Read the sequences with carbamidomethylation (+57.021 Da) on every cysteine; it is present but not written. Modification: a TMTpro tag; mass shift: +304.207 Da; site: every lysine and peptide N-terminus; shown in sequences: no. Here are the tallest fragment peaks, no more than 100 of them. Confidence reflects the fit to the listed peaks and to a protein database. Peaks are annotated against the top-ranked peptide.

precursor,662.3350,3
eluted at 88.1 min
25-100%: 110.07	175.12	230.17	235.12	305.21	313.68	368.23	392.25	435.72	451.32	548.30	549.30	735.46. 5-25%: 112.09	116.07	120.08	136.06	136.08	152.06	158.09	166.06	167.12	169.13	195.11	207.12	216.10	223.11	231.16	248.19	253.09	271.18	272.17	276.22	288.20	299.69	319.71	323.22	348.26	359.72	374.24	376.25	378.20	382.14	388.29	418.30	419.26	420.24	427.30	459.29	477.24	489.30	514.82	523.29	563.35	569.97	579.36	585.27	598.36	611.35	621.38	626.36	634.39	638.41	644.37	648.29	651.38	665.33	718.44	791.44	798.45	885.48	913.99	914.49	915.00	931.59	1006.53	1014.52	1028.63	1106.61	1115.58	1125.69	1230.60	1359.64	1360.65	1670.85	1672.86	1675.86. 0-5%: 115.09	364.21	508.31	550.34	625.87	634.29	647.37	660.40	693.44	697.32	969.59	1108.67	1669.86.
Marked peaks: 175.12 y1; 288.20 y2; 550.34 y4; 651.38 y5; 798.45 y6; 885.48 y7; 1014.52 y8; 1115.58 y9; 1230.60 y10; 1359.64 y11; 392.25 b1; 489.30 b2; 626.36 b3; 313.68 b3(2+); 378.20 b4(2+); 435.72 b5(2+); 158.09 y1-NH3; 271.18 y2-NH3; 477.24 b6-H2O(2+); 585.27 b8-H2O(2+); 598.36 a3; 382.14 HED internal; 110.07 imm(H); 112.09 imm(R-NH3); 120.08 imm(F); 136.08 imm(Y); 305.21 cleaved tag; 1360.65 y11 M+1
Top candidate: SPHEDTESFTVYLR (near certain, 99%)
Modifications: only the fixed ones | Precursor mass error: -1.6 ppm | Bond coverage: 12 of 13 | From protein: Proton-coupled zinc antiporter SLC30A9, mitochondrial (SLC30A9, Q6PML9) | Protein positions: 157-170 | Measured neutral mass: 1983.983 Da | Order not shown by the fragments: V11-Y12

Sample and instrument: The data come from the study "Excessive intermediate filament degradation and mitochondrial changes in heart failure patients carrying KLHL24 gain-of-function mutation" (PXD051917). In terms of species, the sample is from Homo sapiens. The peptides come from proteins digested with trypsin. How were the spectra acquired? On Orbitrap Exploris 480, using HCD.